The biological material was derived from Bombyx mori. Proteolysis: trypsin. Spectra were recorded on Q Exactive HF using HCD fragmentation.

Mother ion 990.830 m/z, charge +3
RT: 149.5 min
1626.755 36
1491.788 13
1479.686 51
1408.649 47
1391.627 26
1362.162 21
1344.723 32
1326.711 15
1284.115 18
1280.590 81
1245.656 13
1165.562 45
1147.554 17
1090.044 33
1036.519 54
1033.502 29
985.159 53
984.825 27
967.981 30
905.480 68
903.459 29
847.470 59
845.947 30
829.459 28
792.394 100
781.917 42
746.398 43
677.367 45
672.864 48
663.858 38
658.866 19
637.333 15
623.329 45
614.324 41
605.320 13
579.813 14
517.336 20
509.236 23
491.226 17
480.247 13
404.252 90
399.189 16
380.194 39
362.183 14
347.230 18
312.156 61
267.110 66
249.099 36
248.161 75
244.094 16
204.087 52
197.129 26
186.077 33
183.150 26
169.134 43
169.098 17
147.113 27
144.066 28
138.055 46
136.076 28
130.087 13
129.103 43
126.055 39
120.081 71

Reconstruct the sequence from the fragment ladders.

The precursor has m/z 990.830 and charge 3+, which gives a neutral mass of 2969.468 Da.

y ladder, starting at 19.018 for water plus a proton, read from the C-terminus:
y1 147.113: +128.095 = K
y2 248.161: +101.048 = T
y3 347.230: +99.069 = V
y4 404.252: +57.022 = G
y5 517.336: +113.084 = L/I
y6 677.367: +160.031 = C(+57.02)
y7 792.394: +115.027 = D
y8 905.480: +113.086 = L/I
y9 1036.519: +131.039 = M
y10 1165.562: +129.043 = E
y11 1280.590: +115.028 = D
y12 1408.649: +128.059 = Q
y13 1479.686: +71.037 = A
y14 1626.755: +147.069 = F
The whole peptide (MH+) lies 1343.72 above the last y ion, matching a stretch that the mass alone does not identify

The b ions, taken from the N-terminus, build up from a proton (1.007):
b2 267.110: +266.103 = tentatively E + H, order unknown
b3 380.194: +113.084 = L/I
b4 509.236: +129.042 = E
b5 637.333: +128.097 = K
b7 847.470: +210.137 = tentatively L/I + P, order unknown
b 1245.656: +398.186 = a stretch that the mass alone does not identify
b 1344.723: +99.067 = V
b 1491.788: +147.065 = F

So far the sequence reads [266.103]LEK[210.137][398.186]VFAQDEMLDC(cam)LGVTK, with masses in place of the unread parts. Mass does not tell L from I, so L stands for either.

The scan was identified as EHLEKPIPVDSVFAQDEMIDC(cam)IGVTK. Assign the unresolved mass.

The gap of 266.103 is EH, calculated 266.102.
The gap of 210.137 is PI, calculated 210.137.
The gap of 398.186 is PVDS, calculated 398.180.
Total: 2969.451 Da calculated, 2969.468 Da from the precursor.

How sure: 0.99
Ion assignments: 147.11 y(1); 248.16 y(2); 347.23 y(3); 404.25 y(4); 517.34 y(5); 677.37 y(6); 792.39 y(7); 905.48 y(8); 1036.52 y(9); 1165.56 y(10); 1280.59 y(11); 1408.65 y(12); 1479.69 y(13); 1626.76 y(14); 267.11 b(2); 380.19 b(3); 509.24 b(4); 637.33 b(5); 847.47 b(7); 579.81 b(10)++; 1245.66 b(11); 623.33 b(11)++; 1344.72 b(12); 672.86 b(12)++; 1491.79 b(13); 746.40 b(13)++; 781.92 b(14)++; 845.95 b(15)++; 903.46 b(16)++; 967.98 b(17)++; 1033.50 b(18)++; 1090.04 b(19)++; 1147.55 b(20)++; 1284.12 b(22)++; 1362.16 b(24)++; 129.10 y(1)-H2O; 130.09 y(1)-NH3; 1391.63 y(12)-NH3; 249.10 b(2)-H2O; 362.18 b(3)-H2O; 491.23 b(4)-H2O; 829.46 b(7)-H2O; 614.32 b(11)-H2O++; 1326.71 b(12)-H2O; 663.86 b(12)-H2O++; 984.83 p-H2O+++; 985.16 p-NH3+++; 169.13 int PV-CO; 197.13 int PV; 244.09 int QD; 312.16 int PVD; 399.19 int PVDS; 120.08 imm(F)